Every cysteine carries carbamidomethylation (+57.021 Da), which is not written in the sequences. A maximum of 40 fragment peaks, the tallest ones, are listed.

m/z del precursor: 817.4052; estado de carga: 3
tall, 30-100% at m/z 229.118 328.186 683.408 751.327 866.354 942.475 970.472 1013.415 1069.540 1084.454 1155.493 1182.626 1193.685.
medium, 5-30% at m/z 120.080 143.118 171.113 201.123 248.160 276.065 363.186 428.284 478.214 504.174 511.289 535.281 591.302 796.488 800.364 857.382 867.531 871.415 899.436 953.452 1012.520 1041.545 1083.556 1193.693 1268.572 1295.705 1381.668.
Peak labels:
- 120.080: imm. F
- 143.118: a2
- 171.113: b2
- 201.123: ID-CO internal
- 229.118: ID internal
- 248.160: y2
- 276.065: DC internal
- 363.186: y3
- 478.214: y4
- 504.174: DCID internal
- 535.281: b10++
- 591.302: y5
- 751.327: y6
- 857.382: b8
- 866.354: y7
- 942.475: a9
- 953.452: b9-NH3
- 970.472: b9
- 1013.415: y8
- 1041.545: a10
- 1069.540: b10
- 1084.454: y9
- 1155.493: y10
- 1182.626: b11
- 1268.572: y11
- 1295.705: b12
- 1381.668: y12
Rank 1: VANGQYSHLVLLAAFDCIDDTK
ID confidence: 99%
Bond coverage: 14 of 21; Observed mass: 2449.194 Da

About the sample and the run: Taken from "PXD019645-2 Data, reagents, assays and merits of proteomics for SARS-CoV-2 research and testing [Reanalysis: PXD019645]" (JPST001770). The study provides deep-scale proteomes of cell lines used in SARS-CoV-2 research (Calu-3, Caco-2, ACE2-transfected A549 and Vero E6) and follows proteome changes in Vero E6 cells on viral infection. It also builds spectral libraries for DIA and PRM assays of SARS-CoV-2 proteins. Cleavage enzyme: trypsin. Source instrument: Orbitrap Fusion Lumos.